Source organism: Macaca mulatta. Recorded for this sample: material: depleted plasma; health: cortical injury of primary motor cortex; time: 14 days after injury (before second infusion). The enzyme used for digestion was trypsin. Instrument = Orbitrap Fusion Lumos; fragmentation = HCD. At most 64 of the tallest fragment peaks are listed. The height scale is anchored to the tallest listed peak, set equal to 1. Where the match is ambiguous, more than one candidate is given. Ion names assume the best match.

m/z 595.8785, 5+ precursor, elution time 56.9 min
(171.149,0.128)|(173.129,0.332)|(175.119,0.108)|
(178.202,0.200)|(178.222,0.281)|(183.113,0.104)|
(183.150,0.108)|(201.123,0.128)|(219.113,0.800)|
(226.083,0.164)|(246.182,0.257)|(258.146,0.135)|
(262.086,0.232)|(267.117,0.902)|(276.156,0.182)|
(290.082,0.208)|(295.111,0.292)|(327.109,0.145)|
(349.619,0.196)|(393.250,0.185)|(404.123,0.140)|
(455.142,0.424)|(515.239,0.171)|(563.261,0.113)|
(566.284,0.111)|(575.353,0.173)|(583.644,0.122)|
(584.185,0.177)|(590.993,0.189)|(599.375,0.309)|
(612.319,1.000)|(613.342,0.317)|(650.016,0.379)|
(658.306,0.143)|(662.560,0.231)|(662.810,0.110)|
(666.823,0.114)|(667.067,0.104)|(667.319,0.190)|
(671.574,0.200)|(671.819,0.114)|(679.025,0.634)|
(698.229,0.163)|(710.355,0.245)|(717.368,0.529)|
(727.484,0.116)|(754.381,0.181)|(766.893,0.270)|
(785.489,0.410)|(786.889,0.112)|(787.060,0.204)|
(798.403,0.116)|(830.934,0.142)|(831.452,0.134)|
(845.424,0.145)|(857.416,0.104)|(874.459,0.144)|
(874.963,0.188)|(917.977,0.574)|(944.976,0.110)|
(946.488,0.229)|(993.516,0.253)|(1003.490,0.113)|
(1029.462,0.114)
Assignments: {"y(2) +EK": 276.156, "y(5) +PLL": 599.375, "y(11)^2+": 710.355, "y(12)^2+ +L": 766.893, "y(14)^2+ +SK": 874.459, "y(15)^2+ +S": 917.977, "y(15)^3+": 612.319, "y(16)^3+ +I": 650.016, "y(17)^3+ +S": 679.025, "y(18)^3+ +D": 717.368, "b(2) +YM": 295.111, "b(3) +C(+57.02)": 455.142, "b(4) +E": 584.185, "b(5) +N": 698.229, "y(2)-H2O": 258.146, "a(2)": 267.117, "int. SI-CO": 173.129, "int. SI-H2O": 183.113, "int. SI": 201.123, "int. C(+57.02)E-CO": 262.086, "int. C(+57.02)E": 290.082, "int. C(+57.02)EN": 404.123, "y(14)^2+ iso1": 874.963}
Call: YMC(+57.02)ENQDSISSKLKEC(+57.02)C(+57.02)DKPLLEK (very high, 99%)
Modified residues: carbamidomethylation on C3, carbamidomethylation on C16 and carbamidomethylation on C17
Elemental formula: C123H203N33O44S4
Monoisotopic mass: 2974.3545 Da
Bond coverage: 13 of 23
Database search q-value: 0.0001
Order not shown by the fragments: Y1-M2, S11-K12, K14-K19, P20-L22, E23-K24